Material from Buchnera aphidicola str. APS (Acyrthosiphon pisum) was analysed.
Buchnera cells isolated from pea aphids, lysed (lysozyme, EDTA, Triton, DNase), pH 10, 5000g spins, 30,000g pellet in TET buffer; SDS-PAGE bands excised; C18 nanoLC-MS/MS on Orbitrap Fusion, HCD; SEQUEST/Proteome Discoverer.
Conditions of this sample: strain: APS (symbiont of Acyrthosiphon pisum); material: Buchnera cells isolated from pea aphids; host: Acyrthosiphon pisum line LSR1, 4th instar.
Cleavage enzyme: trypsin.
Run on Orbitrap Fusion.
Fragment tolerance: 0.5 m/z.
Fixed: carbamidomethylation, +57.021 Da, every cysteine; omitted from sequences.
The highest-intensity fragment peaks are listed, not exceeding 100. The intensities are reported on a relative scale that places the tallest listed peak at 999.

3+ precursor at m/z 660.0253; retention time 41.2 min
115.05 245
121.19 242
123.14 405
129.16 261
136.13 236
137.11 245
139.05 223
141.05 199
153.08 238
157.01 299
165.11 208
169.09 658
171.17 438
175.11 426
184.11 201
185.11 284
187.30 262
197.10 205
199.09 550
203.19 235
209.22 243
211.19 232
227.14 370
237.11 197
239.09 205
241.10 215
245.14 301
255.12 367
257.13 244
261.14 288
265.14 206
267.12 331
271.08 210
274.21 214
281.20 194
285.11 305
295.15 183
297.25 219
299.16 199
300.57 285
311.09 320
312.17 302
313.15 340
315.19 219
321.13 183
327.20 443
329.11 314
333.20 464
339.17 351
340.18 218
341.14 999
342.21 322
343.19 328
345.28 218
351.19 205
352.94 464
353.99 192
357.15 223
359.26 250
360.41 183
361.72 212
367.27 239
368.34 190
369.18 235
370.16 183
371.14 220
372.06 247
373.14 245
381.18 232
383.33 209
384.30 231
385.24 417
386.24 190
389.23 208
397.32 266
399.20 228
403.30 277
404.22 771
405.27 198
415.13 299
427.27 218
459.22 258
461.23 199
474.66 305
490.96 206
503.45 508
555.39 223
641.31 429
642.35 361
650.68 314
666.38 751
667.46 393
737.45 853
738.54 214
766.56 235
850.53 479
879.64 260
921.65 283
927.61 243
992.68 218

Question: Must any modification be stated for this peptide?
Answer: No, none to report.

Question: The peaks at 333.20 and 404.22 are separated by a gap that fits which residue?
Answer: Peak-to-peak difference 71.02; matches alanine (A), residue mass 71.04.

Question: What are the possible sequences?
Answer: LIEATSGNTGIALAYVAASR (0.99)

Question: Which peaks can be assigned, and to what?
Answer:
| m/z | ion |
|---|---|
| 136.13 | imm Y |
| 175.11 | y1 |
| 209.22 | b2-H2O |
| 227.14 | b2 |
| 315.19 | y3-H2O |
| 333.20 | y3 |
| 404.22 | y4 |
| 405.27 | y4 13C |
| 427.27 | b4 |
| 503.45 | y5 |
| 666.38 | y6 |
| 667.46 | y6 13C |
| 737.45 | y7 |
| 850.53 | y8 |
| 921.65 | y9 |

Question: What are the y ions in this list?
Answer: y1, y3, y4, y5, y6, y7, y8 and y9.

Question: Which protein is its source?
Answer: Cysteine synthase (cysK, P57171), residues 65 to 84.